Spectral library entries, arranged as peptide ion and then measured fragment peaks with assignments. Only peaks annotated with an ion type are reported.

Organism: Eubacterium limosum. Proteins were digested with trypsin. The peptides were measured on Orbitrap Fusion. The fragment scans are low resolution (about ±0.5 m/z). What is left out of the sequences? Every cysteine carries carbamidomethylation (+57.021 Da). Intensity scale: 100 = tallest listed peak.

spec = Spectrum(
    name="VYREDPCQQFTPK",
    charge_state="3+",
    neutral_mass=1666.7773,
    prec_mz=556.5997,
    data={244.19: (22, "y2"), 332.36: (8, "b5(2+)"), 345.26: (24, "y3"), 374.85: (5, "y6(2+)"), 460.88: (34, "b7(2+)"), 474.35: (6, "y4-H2O"), 492.35: (20, "y4"), 493.37: (6, "y4+i"), 503.50: (100, "y8(2+)"), 524.96: (40, "b8(2+)"), 550.86: (39, "p-H2O(3+)"), 588.95: (37, "b9(2+)"), 620.36: (27, "y5"), 621.38: (13, "y5+i"), 645.38: (5, "b5-H2O"), 662.31: (22, "b10(2+)"), 663.24: (74, "b5"), 664.34: (18, "b5+i"), 703.62: (32, "y11(2+)"), 713.05: (59, "b11(2+)"), 731.37: (7, "y6-NH3"), 748.43: (33, "y6"), 749.43: (12, "y6+i"), 785.07: (14, "y12(2+)")}
)
Confidence: 99%

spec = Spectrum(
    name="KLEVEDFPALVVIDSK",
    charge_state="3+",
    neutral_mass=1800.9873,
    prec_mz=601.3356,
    data={234.10: (6, "y2"), 330.90: (7, "y6(2+)"), 349.23: (15, "y3"), 387.34: (13, "y7(2+)"), 462.29: (38, "y4"), 463.20: (10, "y4+i"), 470.42: (4, "b4"), 471.45: (51, "y9(2+)"), 479.94: (12, "b8(2+)"), 515.47: (20, "b9(2+)"), 543.29: (6, "y5-H2O"), 561.36: (62, "y5"), 562.38: (16, "y5+i"), 572.00: (84, "b10(2+)"), 621.53: (100, "b11(2+)"), 642.50: (3, "y6-H2O"), 660.40: (50, "y6"), 661.40: (17, "y6+i"), 671.11: (69, "b12(2+)"), 714.50: (10, "b6"), 727.61: (45, "b13(2+)"), 773.55: (15, "y7"), 781.18: (3, "y14(2+)"), 785.05: (16, "b14(2+)"), 844.51: (8, "y8"), 845.55: (3, "y8+i"), 861.48: (23, "b7"), 862.44: (11, "b7+i"), 941.68: (9, "y9"), 942.54: (4, "y9+i"), 1029.56: (13, "b9"), 1030.57: (9, "b9+i"), 1142.65: (11, "b10"), 1143.71: (4, "b10+i")}
)
Confidence: 99%

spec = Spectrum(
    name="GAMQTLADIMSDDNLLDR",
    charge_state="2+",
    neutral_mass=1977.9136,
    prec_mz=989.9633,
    data={403.27: (13, "y3"), 584.30: (5, "b6-H2O"), 585.40: (6, "b6-NH3"), 602.39: (8, "b6"), 630.43: (12, "y5"), 655.50: (8, "b7-H2O"), 673.28: (9, "b7"), 745.38: (11, "y6"), 770.49: (5, "b8-H2O"), 788.31: (7, "b8"), 860.41: (38, "y7"), 861.54: (12, "y7+i"), 883.47: (19, "b9-H2O"), 901.55: (40, "b9"), 902.64: (12, "b9+i"), 925.97: (5, "y16(2+)"), 929.43: (5, "y8-H2O"), 947.47: (91, "y8"), 948.59: (25, "y8+i"), 981.07: (26, "p-H2O(2+)"), 981.77: (8, "p-NH3(2+)"), 1014.53: (19, "b10-H2O"), 1032.50: (35, "b10"), 1033.52: (8, "b10+i"), 1078.49: (100, "y9"), 1079.66: (28, "y9+i"), 1119.64: (16, "b11"), 1191.65: (17, "y10"), 1192.67: (14, "y10+i"), 1234.60: (6, "b12"), 1306.63: (38, "y11"), 1307.58: (11, "y11+i"), 1349.63: (8, "b13"), 1350.67: (5, "b13+i"), 1377.67: (59, "y12"), 1378.68: (18, "y12+i"), 1463.74: (7, "b14"), 1490.86: (8, "y13"), 1491.76: (8, "y13+i"), 1559.75: (7, "b15-NH3"), 1576.70: (11, "b15"), 1591.79: (10, "y14"), 1672.82: (6, "b16-NH3"), 1689.72: (11, "b16"), 1690.62: (7, "b16+i")}
)
Confidence: 99%

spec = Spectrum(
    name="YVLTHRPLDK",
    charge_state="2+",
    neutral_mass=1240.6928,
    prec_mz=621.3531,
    data={235.15: (15, "a2"), 263.24: (19, "b2"), 383.26: (20, "y6(2+)"), 434.11: (11, "y7(2+)"), 454.31: (10, "y4-H2O"), 472.41: (29, "y4"), 490.50: (43, "y8(2+)"), 548.51: (47, "b9(2+)"), 612.06: (100, "p-H2O(2+)"), 753.60: (16, "b6-NH3"), 765.44: (50, "y6"), 770.51: (23, "b6"), 866.61: (45, "y7"), 979.57: (18, "y8"), 1095.79: (8, "b9")}
)
Confidence: 99%

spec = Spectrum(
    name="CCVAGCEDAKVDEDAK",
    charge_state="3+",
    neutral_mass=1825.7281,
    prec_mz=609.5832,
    data={218.14: (16, "y2"), 402.95: (9, "y7(2+)"), 420.10: (29, "b3"), 421.27: (7, "b3+i"), 438.24: (32, "y8(2+)"), 462.39: (9, "y4"), 577.33: (13, "y5"), 603.51: (45, "p-H2O(3+)"), 625.85: (10, "b11(2+)"), 668.95: (44, "y12(2+)"), 676.44: (14, "y6"), 704.64: (100, "y13(2+)"), 708.27: (9, "b6"), 754.13: (63, "y14(2+)"), 805.41: (33, "b14(2+)"), 834.19: (7, "y15(2+)"), 952.43: (18, "b8"), 1023.35: (8, "b9")}
)
Confidence: 99%